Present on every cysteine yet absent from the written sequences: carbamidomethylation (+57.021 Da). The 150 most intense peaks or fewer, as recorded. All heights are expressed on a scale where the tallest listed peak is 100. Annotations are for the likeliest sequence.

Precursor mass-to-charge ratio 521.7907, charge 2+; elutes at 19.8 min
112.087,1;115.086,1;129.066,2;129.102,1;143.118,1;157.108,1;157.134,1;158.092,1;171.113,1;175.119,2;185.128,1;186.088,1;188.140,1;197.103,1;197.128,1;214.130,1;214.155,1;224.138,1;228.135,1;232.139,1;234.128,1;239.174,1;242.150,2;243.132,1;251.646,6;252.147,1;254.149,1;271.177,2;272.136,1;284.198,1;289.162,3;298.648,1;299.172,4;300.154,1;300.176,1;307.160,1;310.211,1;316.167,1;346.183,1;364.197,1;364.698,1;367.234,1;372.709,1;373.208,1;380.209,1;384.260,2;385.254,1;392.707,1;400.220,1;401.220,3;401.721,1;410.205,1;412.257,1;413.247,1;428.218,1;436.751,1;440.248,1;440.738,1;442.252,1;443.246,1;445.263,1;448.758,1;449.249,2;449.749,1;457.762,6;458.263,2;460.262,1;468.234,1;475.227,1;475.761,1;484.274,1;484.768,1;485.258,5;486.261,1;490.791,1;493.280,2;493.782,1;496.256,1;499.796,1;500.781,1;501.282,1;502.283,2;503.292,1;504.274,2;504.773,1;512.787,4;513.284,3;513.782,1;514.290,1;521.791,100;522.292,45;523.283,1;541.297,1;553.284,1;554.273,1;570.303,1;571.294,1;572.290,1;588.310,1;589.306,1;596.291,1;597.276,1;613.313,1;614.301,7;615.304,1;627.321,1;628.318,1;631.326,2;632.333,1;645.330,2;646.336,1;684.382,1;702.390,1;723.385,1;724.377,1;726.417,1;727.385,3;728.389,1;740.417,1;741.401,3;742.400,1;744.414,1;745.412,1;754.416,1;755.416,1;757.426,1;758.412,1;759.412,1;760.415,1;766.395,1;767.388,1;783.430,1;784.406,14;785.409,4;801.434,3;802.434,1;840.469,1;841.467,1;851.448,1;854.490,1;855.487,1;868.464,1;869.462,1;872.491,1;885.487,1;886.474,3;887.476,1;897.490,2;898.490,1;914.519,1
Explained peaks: 175.119: y1 +R, 232.139: y2 +G, 289.162: y3 +G, 445.263: y4 +R, 502.283: y5 +G, 251.646: y5^2, 631.326: y6 +E, 316.167: y6^2, 744.414: y7 +L, 372.709: y7^2, 801.434: y8 +G, 401.220: y8^2, 914.519: y9 +L, 457.762: y9^2, 493.280: y10^2 +A, 129.066: b2 +GA, 242.150: b3 +L, 299.172: b4 +G, 412.257: b5 +L, 541.297: b6 +E, 754.416: b8 +GR, 868.464: b10 +GG, 157.108: y1-H2O, 158.092: y1-NH3, 214.130: y2-H2O, 272.136: y3-NH3, 485.258: y5-NH3, 243.132: y5-NH3^2, 613.313: y6-H2O, 614.301: y6-NH3, 307.160: y6-H2O^2, 727.385: y7-NH3, 364.197: y7-NH3^2, 784.406: y8-NH3, 392.707: y8-NH3^2, 897.490: y9-NH3, 448.758: y9-H2O^2, 449.249: y9-NH3^2, 484.274: y10-H2O^2, 484.768: y10-NH3^2, 224.138: b3-H2O, 214.155: a3, 271.177: a4, 384.260: a5, 840.469: a10, 512.787: precursor-H2O^2, 521.791: precursor^2, 143.118: internal LG-CO, 157.134: internal AL-CO, 171.113: internal LG, 185.128: internal AL, 284.198: internal LGL, 300.154: internal GLE, 112.087: imm. R-NH3, 252.147: y5^2 M+1, 300.176: b4 M+1, 364.698: y7-NH3^2 M+1, 373.208: y7^2 M+1, 401.721: y8^2 M+1, 449.749: y9-NH3^2 M+1, 458.263: y9^2 M+1, 486.261: y5-NH3 M+1, 493.782: y10^2 M+1, 513.284: precursor-H2O^2 M+1, 513.782: precursor-H2O^2 M+2, 522.292: precursor^2 M+1, 615.304: y6-NH3 M+1, 632.333: y6 M+1, 728.389: y7-NH3 M+1, 745.412: y7 M+1, 755.416: b8 M+1, 785.409: y8-NH3 M+1, 802.434: y8 M+1, 841.467: a10 M+1, 869.462: b10 M+1, 898.490: y9-NH3 M+1
Suggested sequence: GALGLEGRGGR
Certainty: 99%
Theoretical neutral mass: 1041.5679 Da; Precursor error: -1.0 ppm; Intensity explained: 87%; Observed mass: 1041.567 Da; Residues the ladder does not order: none

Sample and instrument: Recorded for this sample: run type: standard. MS2 fragmentation method: HCD. These are synthetic peptides, not a digest.